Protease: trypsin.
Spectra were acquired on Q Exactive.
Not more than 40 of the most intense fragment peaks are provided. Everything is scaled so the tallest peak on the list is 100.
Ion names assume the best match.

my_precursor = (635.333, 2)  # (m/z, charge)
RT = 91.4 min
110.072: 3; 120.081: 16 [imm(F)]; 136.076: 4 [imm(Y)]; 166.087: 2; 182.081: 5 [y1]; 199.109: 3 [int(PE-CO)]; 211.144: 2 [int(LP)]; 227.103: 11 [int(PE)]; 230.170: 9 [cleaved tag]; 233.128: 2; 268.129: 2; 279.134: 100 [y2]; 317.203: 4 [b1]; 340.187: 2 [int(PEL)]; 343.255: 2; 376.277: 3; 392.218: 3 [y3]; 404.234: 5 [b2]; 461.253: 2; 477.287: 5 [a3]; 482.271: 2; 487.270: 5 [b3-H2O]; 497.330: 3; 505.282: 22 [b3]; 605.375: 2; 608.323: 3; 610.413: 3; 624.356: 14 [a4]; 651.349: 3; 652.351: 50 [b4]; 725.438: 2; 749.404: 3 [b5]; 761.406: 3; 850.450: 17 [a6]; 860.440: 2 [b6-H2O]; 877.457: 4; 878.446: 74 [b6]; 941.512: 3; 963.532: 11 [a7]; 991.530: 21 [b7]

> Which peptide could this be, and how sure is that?
(tmt)-SSTFPELPY
Probability correct: 99%
Next best: -